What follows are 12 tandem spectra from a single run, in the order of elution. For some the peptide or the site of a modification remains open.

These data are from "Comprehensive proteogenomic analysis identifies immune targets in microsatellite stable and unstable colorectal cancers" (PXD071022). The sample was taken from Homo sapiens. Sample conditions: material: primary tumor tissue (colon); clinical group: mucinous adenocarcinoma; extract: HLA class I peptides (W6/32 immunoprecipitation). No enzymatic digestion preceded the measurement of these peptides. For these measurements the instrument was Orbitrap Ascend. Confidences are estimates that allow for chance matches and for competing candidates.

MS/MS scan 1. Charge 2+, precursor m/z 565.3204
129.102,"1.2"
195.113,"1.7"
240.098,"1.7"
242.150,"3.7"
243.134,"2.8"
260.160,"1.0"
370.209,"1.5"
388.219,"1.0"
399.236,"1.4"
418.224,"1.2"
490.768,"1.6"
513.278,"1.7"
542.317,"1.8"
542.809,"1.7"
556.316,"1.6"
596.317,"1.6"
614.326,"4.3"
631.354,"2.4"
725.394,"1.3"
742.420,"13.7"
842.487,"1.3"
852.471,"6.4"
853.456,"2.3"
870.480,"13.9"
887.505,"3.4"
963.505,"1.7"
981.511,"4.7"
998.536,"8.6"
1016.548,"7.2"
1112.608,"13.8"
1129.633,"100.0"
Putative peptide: RLENTKQQL (confidence 0.99)
Modified residues: none
Error: +1.0 ppm
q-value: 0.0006
Protein's organism: Homo sapiens
Residues whose order the peaks leave open: R1-E3
Interpreted peaks:
1129.63  precursor
870.48  b7
742.42  b6
998.54  b8
852.47  b7-H2O
981.51  b8-NH3
614.33  b5
242.15  y2-H2O
243.13  y2-NH3
853.46  b7-NH3
513.28  b4
490.77  b8-H2O(2+)
556.32  precursor-H2O(2+)
596.32  b5-H2O
370.21  y3-H2O
399.24  b3
725.39  b6-NH3
842.49  a7
260.16  y2
388.22  y3

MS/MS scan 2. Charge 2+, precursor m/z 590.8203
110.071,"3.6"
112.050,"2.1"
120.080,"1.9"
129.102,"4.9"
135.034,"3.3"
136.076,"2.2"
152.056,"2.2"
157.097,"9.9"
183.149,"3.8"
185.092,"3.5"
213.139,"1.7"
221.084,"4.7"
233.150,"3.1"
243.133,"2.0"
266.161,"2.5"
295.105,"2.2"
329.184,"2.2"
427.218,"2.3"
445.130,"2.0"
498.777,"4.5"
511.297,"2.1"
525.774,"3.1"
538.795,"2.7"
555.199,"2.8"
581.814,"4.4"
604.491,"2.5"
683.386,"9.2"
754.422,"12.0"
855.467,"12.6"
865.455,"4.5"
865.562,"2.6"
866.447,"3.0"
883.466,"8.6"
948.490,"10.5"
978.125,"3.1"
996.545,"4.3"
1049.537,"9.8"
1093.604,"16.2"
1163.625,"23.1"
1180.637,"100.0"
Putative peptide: SPLEAHKANTL (confidence 0.99)
Modified residues: none
Error: +1.1 ppm
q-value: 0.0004
Protein's organism: Homo sapiens
Residues whose order the peaks leave open: H6-N9
Interpreted peaks:
1180.64  precursor
1093.60  y10
754.42  y7
948.49  b9
157.10  a2
1049.54  b10
683.39  y6
883.47  y8
498.78  y9(2+)
865.46  y8-H2O
581.81  precursor-H2O(2+)
996.55  y9
110.07  immonium H
185.09  b2
233.15  y2
866.45  y8-NH3
538.80  y10-NH3(2+)
427.22  b4
329.18  y3-H2O

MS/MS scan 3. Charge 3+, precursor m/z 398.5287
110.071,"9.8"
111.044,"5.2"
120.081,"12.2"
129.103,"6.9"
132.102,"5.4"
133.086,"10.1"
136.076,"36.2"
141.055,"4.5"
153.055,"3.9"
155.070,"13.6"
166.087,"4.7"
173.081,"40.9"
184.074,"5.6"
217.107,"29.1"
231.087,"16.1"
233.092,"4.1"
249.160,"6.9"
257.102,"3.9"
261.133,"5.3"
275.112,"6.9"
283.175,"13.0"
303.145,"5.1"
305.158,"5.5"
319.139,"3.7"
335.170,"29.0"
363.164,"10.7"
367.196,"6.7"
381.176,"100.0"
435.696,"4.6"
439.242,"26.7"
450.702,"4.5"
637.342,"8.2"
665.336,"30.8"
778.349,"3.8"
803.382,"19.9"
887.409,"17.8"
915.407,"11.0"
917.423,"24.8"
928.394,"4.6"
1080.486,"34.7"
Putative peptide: IYNSQREHF (confidence 0.99)
Modified residues: none
Error: +1.5 ppm
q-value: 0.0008
Protein's organism: Homo sapiens
Residues whose order the peaks leave open: S4-E7
Interpreted peaks:
136.08  immonium Y
1080.49  y8
917.42  y7
803.38  y6
120.08  immonium F
110.07  immonium H
249.16  a2
303.15  y2
166.09  y1
450.70  y7-NH3(2+)

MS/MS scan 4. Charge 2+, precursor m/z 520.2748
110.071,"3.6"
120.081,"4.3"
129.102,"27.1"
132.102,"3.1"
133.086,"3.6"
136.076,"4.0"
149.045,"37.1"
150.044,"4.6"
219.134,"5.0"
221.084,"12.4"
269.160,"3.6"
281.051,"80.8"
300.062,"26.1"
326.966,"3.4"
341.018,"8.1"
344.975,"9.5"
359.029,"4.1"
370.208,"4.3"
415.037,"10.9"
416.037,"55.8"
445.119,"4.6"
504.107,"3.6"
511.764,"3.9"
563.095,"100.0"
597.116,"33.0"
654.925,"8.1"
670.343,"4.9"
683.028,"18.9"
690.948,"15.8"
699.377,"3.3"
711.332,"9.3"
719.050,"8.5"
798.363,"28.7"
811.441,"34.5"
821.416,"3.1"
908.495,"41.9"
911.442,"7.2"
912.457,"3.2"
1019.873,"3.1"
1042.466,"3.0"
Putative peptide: KISPEDTHL (confidence 0.90)
Modified residues: none
Error: +0.5 ppm
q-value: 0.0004
Protein's organism: Homo sapiens
Residues whose order the peaks leave open: P4-D6
Interpreted peaks:
798.36  y7
711.33  y6
911.44  y8
670.34  b6
370.21  y3
511.76  precursor-NH3(2+)
269.16  y2
110.07  immonium H
132.10  y1

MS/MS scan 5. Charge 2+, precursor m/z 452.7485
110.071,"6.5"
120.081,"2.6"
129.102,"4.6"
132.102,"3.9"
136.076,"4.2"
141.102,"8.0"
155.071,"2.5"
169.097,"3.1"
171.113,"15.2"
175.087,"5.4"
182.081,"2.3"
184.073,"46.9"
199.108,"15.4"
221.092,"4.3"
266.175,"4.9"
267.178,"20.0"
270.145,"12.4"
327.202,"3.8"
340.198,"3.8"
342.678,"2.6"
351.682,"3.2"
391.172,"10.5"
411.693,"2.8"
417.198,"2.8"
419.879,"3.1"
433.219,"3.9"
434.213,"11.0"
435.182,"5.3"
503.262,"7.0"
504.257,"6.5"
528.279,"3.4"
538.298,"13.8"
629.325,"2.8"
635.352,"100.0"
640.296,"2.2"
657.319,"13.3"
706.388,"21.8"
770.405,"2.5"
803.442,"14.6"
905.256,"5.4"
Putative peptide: TPAPPTHAL (confidence 0.99)
Modified residues: none
Error: +1.1 ppm
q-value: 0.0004
Protein's organism: Homo sapiens
Residues whose order the peaks leave open: P5-T6
Interpreted peaks:
635.35  y6
706.39  y7
199.11  b2
171.11  a2
803.44  y8
538.30  y5
270.15  b3
141.10  int(PA-CO)
110.07  immonium H
504.26  int(PPTHA)
433.22  int(PPTH)
132.10  y1
340.20  y3
351.68  b7(2+)
169.10  int(PA)
342.68  b7-H2O(2+)

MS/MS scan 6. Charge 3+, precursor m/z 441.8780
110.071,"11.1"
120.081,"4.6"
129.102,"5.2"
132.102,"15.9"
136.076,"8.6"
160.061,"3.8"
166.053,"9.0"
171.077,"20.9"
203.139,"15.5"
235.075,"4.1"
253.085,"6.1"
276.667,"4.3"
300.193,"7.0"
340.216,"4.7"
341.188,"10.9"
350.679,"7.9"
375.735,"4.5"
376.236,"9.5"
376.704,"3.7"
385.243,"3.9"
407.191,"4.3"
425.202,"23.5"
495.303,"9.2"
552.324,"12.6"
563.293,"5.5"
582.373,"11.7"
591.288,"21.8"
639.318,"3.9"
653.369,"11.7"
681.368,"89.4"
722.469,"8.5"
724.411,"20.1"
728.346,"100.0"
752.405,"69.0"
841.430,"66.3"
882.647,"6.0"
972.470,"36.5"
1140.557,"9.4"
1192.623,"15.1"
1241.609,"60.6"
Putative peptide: RPSSYHIMVSM[Oxidation] (confidence 0.99)
Modified residues: oxidation on M11
Error: +0.8 ppm
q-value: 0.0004
Protein's organism: Homo sapiens
Residues whose order the peaks leave open: R1-Y5
Interpreted peaks:
728.35  b6
841.43  b7
972.47  b8
591.29  b5
110.07  immonium H
1140.56  b10-H2O
166.05  y1
136.08  immonium Y
253.09  y2
563.29  a5
235.08  y2-H2O
Another precursor seems to contribute: RPLGAGEAL (2+, m/z 442.25): y1 132.10, y2 203.14, b5 495.30, b6 552.32, b7 681.37, b8 752.41

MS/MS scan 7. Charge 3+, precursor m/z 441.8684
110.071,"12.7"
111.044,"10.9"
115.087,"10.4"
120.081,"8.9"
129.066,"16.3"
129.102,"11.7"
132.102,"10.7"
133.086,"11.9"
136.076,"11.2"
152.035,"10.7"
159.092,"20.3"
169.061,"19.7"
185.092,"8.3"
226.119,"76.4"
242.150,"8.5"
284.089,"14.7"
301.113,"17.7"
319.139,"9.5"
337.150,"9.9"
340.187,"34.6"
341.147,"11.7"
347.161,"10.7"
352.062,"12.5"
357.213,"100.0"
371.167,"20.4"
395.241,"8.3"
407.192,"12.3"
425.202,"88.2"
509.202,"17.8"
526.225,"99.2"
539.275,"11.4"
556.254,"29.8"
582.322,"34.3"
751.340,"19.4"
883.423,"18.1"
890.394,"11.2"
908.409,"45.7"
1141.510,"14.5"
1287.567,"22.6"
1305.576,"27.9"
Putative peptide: QTWAGSHSMRY (confidence 0.90)
Modified residues: none
Error: +0.6 ppm
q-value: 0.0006
Protein's organism: Homo sapiens
Residues whose order the peaks leave open: Q1-W3, A4-S6, S8-Y11
Interpreted peaks:
908.41  y8
556.25  y4
159.09  immonium W
110.07  immonium H
890.39  y8-H2O
136.08  immonium Y
347.16  y5(2+)

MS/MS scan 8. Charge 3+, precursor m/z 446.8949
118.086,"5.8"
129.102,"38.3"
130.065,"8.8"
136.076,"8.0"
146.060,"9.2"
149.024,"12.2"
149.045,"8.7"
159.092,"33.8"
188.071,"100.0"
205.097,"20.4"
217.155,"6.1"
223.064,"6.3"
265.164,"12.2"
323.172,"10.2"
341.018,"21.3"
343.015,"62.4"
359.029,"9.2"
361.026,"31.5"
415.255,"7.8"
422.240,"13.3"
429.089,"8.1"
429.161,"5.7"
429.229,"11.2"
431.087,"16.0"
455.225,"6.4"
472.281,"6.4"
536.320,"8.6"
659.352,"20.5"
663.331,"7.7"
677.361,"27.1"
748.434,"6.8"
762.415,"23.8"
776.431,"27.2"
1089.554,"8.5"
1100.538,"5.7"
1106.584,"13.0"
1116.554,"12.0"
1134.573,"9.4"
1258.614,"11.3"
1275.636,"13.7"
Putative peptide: KLYEEKTGNAW (confidence 0.60)
Interpreted peaks:
159.09  immonium W
205.10  y1
1106.58  a10
1116.55  b10-H2O
323.17  b5-H2O(2+)
1134.57  b10
136.08  immonium Y
663.33  b5

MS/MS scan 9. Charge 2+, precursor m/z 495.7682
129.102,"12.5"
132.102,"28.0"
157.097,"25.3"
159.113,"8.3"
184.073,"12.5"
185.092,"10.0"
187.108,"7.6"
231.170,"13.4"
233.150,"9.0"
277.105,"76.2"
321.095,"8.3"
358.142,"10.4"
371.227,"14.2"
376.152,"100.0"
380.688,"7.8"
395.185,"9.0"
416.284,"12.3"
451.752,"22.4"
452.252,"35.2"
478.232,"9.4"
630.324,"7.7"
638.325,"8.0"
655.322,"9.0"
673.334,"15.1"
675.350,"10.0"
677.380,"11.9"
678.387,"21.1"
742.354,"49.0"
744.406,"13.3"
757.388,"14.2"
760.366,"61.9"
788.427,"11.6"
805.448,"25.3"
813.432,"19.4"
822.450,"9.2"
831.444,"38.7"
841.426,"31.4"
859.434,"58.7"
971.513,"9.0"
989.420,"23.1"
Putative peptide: SPQKTMSVL (confidence 0.99)
Modified residues: none
Error: +0.3 ppm
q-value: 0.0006
Protein's organism: Homo sapiens
Residues whose order the peaks leave open: K4-M6
Interpreted peaks:
760.37  b7
859.43  b8
742.35  b7-H2O
831.44  a8
452.25  y8(2+)
841.43  b8-H2O
132.10  y1
157.10  a2
678.39  y6
673.33  b6
231.17  y2
788.43  y7-H2O
185.09  b2
655.32  b6-H2O
159.11  int(SV-CO)
380.69  b7(2+)
187.11  int(SV)

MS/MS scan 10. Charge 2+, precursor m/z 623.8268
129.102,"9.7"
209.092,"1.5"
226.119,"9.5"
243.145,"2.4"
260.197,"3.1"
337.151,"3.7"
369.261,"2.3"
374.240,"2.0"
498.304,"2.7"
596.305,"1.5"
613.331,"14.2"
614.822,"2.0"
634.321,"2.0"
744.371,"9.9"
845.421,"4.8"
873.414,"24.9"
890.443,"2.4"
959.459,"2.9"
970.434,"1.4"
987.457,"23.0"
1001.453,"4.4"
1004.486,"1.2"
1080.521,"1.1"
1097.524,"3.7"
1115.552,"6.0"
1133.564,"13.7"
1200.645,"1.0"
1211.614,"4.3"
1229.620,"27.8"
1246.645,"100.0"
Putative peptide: RLVEDMENKI (confidence 0.99)
Modified residues: none
Error: +0.3 ppm
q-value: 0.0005
Protein's organism: Homo sapiens
Residues whose order the peaks leave open: R1-V3
Interpreted peaks:
1246.65  precursor
873.41  b7
987.46  b8
613.33  b5
744.37  b6
1115.55  b9
845.42  a7
260.20  y2
959.46  y8-H2O
498.30  b4
369.26  b3
374.24  y3
634.32  y5
614.82  precursor-H2O(2+)
596.31  b5-NH3
970.43  b8-NH3

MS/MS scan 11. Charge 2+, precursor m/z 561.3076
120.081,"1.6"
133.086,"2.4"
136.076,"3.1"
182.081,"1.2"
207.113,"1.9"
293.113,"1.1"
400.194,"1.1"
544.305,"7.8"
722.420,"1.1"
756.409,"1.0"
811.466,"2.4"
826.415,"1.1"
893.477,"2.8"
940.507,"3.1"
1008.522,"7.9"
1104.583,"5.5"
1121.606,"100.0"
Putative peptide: RQDTVRSFL (confidence 0.90)
Modified residues: none
Error: +1.6 ppm
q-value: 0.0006
Protein's organism: Homo sapiens
Residues whose order the peaks leave open: R1-D3, T4-R6, S7-L9
Interpreted peaks:
1121.61  precursor
120.08  immonium F
722.42  y6
826.42  b7-NH3
400.19  b3
756.41  b6

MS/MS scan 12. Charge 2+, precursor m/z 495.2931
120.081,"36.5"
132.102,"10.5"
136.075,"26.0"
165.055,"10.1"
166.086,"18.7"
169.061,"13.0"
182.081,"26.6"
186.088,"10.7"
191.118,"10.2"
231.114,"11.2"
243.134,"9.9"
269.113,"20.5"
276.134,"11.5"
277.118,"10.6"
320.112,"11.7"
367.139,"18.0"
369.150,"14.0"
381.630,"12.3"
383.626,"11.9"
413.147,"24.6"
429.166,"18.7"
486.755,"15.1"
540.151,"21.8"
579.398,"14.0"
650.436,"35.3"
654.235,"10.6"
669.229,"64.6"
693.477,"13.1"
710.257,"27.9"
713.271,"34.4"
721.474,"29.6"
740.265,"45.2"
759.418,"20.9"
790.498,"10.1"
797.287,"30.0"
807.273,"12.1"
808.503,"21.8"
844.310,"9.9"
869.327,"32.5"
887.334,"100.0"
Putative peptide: RILPVAASY (confidence 0.99)
Modified residues: none
Error: +1.1 ppm
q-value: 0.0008
Protein's organism: Homo sapiens
Residues whose order the peaks leave open: R1-V5
Interpreted peaks:
650.44  b6
721.47  b7
182.08  y1
136.08  immonium Y
808.50  b8
269.11  y2
579.40  b5
693.48  a7
790.50  b8-H2O